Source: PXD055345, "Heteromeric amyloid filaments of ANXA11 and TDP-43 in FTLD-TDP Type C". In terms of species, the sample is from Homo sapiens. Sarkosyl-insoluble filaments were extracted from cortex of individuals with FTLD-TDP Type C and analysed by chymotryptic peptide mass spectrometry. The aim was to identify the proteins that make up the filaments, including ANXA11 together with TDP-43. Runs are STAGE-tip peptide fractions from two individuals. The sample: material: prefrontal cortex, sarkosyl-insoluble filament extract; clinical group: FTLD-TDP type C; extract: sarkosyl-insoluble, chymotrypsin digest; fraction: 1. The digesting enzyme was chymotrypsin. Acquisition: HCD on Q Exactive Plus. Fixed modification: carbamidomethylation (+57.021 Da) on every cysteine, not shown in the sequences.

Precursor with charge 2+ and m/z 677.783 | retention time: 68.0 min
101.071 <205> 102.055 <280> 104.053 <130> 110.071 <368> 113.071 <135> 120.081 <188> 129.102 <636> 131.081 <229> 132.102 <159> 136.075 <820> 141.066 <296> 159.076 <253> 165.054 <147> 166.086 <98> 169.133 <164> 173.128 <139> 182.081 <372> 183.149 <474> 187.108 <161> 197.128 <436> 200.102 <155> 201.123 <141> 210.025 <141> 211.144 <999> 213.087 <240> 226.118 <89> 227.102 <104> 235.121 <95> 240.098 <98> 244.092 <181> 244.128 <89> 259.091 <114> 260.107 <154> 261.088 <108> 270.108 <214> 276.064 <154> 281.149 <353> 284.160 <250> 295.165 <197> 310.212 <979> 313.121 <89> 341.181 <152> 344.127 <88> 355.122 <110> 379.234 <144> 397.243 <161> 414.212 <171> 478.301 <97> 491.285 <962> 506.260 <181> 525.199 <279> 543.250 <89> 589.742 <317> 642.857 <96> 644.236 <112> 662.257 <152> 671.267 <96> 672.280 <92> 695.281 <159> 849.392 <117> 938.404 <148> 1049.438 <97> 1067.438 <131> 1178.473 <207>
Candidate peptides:
- GTEEYLHPDMY 0.99
Theoretical neutral mass: 1353.5547 Da
Bond coverage: 7 of 10
Measured neutral mass: 1353.551 Da
Peak annotations: 102.055 = imm(E), 104.053 = imm(M), 110.071 = imm(H), 131.081 = a2, 136.075 = imm(Y), 141.066 = b2-H2O, 159.076 = b2, 182.081 = y1, 270.108 = b3-H2O, 313.121 = y2, 344.127 = int PDM, 414.212 = int YLH, 525.199 = y4, 543.250 = int EYLH, 589.742 = y9-H2O++, 662.257 = y5, 938.404 = y7, 1049.438 = y8-H2O, 1067.438 = y8, 1178.473 = y9-H2O